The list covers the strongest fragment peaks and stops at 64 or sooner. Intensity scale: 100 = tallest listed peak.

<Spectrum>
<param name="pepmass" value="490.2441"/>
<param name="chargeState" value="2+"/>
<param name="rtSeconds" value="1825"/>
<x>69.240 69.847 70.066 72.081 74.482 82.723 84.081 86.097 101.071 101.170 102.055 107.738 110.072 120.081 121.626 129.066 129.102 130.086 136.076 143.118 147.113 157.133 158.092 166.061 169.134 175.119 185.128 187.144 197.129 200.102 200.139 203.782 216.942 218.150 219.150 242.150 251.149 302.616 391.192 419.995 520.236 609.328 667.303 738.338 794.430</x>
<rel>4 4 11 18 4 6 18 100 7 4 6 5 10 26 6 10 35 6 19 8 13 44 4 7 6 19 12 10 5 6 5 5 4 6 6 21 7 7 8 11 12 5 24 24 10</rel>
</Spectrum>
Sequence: AGLAFESER
How sure: 99%
Error: -3.5 ppm | Intensity explained: 54% | Backbone bonds with an ion: 6 of 8 | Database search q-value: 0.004 | Protein match: 6-phosphogluconate dehydrogenase NADP-binding domain-containing protein (ASPBRDRAFT_45500, A0A1L9UEX3) | Position in protein: 288-296 | Species: Aspergillus brasiliensis | Neutral mass: 978.474 Da | Residues the ladder does not order: A1-G2, S7-E8
Interpreted peaks: {"immonium L/I": 86.10, "int. LA-CO": 157.13, "immonium F": 120.08, "y6": 738.34, "y5": 667.30, "b3": 242.15, "y1": 175.12, "int. LA": 185.13, "y4": 520.24, "b2": 129.07, "y3": 391.19, "a2": 101.07, "immonium E": 102.06, "y1-NH3": 158.09}

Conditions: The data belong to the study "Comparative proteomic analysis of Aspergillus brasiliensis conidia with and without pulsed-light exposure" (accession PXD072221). The sample is from Aspergillus brasiliensis CBS 101740. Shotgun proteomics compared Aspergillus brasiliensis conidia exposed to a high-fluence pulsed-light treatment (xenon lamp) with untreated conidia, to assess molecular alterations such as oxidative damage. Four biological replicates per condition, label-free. Experimental condition: strain: CBS 101740; material: conidia; treatment: pulsed light; dose: 1.24 J/cm2. Digest: trypsin. Source instrument: Q Exactive HF.